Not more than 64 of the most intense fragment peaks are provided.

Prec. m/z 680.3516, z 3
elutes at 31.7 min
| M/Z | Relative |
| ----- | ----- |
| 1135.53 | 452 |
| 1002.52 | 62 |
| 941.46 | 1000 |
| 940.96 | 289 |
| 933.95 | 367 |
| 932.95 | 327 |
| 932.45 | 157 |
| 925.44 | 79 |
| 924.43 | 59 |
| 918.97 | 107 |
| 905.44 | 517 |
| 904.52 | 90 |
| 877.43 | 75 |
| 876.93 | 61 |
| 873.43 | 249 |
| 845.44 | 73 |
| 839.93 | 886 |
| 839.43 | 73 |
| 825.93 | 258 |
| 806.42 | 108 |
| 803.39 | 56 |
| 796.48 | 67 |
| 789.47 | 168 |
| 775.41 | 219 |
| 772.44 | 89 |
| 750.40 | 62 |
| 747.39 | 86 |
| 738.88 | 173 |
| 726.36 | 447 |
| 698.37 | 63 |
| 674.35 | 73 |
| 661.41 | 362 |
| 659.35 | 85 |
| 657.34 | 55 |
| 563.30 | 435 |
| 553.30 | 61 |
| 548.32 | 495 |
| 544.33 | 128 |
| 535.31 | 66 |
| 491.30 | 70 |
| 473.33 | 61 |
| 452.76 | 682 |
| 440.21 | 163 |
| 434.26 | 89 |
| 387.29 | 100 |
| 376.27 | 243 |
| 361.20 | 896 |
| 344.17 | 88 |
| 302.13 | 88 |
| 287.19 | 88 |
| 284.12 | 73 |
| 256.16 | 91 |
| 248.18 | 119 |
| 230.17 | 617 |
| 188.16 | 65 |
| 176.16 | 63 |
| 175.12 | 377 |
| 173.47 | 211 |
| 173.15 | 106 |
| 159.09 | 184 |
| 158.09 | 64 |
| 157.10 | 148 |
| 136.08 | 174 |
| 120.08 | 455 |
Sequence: (+229.16)-GFEYFFDK(+229.16)E(+57.02)WR, probable, 90%
Modified residues: a TMT 6/10/11-plex tag on the N-terminus, a TMT 6/10/11-plex tag on K8 and carbamidomethylation on E9
Chemical formula: C93[13C]8H137N19[15N]2O24
Share of listed intensity explained: 53%
Bonds covered: 8 of 10
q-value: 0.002
Source protein: Elongation factor 1-gamma-like protein (CTHT_0067860, G0SGX0)
Position in protein: 169-179
Measured neutral mass: 2038.033 Da
Residues the ladder does not order: F6-D7, K8-E9
Peak annotations: 361.20 y2, 839.93 b9++, 452.76 y4++, 230.17 tag ion, 120.08 imm. F, 1135.53 b7, 726.36 b4, 563.30 b3, 175.12 y1, 873.43 b5, 159.09 imm. W, 136.08 imm. Y, 738.88 y8++, 544.33 int(K(+229.16)E(+57.02)), 806.42 int(FDK(+229.16)E(+57.02)), 904.52 y4, 434.26 b2, 287.19 b1, 344.17 y2-NH3, 877.43 y10++ 13C, 674.35 p-H2O+++, 845.44 a5, 535.31 a3, 158.09 y1-NH3, 698.37 a4, 1002.52 y5-NH3, 876.93 y10++, 803.39 y9++, 657.34 y7++

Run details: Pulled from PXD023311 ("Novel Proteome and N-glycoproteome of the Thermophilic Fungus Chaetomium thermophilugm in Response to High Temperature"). Sample species: Thermochaetoides thermophila. Digestion of the proteins employed trypsin. Instrument and fragmentation method: Q Exactive Plus, HCD.